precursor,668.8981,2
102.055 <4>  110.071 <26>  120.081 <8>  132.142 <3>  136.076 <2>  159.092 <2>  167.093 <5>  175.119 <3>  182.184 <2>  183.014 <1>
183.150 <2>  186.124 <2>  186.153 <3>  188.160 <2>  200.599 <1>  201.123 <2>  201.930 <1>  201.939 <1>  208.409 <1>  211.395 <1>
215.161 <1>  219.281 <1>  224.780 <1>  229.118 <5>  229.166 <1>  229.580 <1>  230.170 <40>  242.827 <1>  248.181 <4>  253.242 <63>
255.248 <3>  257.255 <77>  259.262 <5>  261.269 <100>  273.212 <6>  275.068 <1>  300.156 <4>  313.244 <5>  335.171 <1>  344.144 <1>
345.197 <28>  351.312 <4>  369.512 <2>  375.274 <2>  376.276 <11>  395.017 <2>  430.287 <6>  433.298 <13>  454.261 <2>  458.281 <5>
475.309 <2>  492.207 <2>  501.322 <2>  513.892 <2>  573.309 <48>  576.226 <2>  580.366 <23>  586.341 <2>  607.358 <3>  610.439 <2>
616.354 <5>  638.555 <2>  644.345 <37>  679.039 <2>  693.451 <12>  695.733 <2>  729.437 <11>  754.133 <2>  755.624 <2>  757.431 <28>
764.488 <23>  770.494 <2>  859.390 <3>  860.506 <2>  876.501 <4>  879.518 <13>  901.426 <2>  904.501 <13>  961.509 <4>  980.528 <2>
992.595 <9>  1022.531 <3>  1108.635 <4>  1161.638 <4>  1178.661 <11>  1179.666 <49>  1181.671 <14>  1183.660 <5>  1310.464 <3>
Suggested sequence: (+229.16)-DIDALFGK(+229.16) - 98%
Cleavages seen: 7 of 7
Stretches of unproven order: none
Assignments: 120.081 = F immonium; 230.170 = cleaved tag; 300.156 = internal IDA; 345.197 = b1; 376.276 = y1; 430.287 = a2; 433.298 = y2; 458.281 = b2; 573.309 = b3; 580.366 = y3; 616.354 = a4; 644.345 = b4; 693.451 = y4; 729.437 = a5; 757.431 = b5; 764.488 = y5; 876.501 = a6; 879.518 = y6; 904.501 = b6; 992.595 = y7

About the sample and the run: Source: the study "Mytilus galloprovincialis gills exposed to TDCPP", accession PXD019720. The specimen is from Mytilus galloprovincialis. Proteins were digested with trypsin. Spectra were acquired on LTQ Orbitrap Elite.